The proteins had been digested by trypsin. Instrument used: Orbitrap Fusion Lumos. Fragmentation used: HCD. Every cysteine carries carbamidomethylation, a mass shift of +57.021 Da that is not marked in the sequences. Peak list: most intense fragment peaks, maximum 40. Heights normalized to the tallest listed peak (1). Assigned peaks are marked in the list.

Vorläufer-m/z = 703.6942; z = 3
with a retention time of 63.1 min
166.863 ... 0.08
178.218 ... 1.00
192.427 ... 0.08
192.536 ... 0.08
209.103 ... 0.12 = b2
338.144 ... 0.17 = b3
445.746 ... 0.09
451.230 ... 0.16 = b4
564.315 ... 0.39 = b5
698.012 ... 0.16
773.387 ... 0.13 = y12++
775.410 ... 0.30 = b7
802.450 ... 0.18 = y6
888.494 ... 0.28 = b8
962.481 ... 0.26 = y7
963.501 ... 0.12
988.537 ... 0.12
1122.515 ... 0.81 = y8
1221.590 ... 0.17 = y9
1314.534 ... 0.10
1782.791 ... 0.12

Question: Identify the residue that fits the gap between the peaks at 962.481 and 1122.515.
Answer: A residue mass of 160.031, that of cysteine (C) with carbamidomethylation, matches the observed gap of 160.034.

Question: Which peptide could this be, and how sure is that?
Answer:
1) AHEILPNLVCCSAK[+114.0429]NLR (firm)

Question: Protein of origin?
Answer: T-complex protein 1 subunit theta (CCT8, P50990), residues 139 to 155.

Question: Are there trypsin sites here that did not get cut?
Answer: None.

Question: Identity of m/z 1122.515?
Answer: m/z 1122.515 is labelled y8, which refers to the last 8 residues (CCSAKNLR), charge 1+.